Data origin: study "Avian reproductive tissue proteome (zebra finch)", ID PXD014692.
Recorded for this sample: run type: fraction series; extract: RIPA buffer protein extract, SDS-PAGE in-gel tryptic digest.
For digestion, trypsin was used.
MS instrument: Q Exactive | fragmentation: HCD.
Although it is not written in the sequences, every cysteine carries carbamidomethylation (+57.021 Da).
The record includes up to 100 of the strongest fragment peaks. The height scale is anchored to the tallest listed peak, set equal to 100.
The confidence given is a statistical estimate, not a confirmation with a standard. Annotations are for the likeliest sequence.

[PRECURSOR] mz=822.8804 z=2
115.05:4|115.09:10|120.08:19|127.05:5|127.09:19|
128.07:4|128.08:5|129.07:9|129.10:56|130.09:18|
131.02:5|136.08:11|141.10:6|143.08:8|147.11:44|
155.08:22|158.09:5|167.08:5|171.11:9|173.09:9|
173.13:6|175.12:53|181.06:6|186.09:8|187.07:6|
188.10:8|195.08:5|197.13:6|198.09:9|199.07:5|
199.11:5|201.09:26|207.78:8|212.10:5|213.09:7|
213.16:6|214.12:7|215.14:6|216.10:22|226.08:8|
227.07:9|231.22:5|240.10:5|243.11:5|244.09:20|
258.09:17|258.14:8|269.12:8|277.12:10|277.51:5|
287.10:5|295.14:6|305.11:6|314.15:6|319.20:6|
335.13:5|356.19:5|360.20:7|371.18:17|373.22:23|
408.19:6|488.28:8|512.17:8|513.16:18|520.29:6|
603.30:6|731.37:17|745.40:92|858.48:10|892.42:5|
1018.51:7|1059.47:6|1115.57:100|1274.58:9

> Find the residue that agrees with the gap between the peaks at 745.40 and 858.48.
Measured gap 113.08 versus residue mass 113.08: a match to leucine or isoleucine (L/I).

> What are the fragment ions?
1115.57 (y9); 745.40 (y6); 175.12 (y1); 373.22 (y3); 216.10 (a2); 244.09 (b2); 120.08 (immonium F); 513.16 (b5-NH3); 371.18 (PCL internal); 858.48 (y7); 227.07 (b2-NH3); 171.11 (PT-CO internal); 269.12 (GNP internal); 512.17 (b5-H2O); 226.08 (b2-H2O); 1018.51 (y8); 520.29 (y4); 199.11 (PT internal); 356.19 (y3-NH3); 158.09 (y1-NH3); 212.10 (NP internal); 287.10 (DGN internal)

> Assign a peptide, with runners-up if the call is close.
{"QDDGNPCLPQFPTR": 0.90}

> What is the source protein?
Signal recognition particle 19 kDa protein (SRP19, A0A674GVB2), residues 90 to 103 (shared; other genes: 1).

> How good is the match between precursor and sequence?
Theoretical m/z 822.8754; mass error +6.1 ppm.

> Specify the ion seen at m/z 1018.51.
m/z 1018.51 is assigned as y8, that is, the last 8 residues (CLPQFPTR), charge 1+.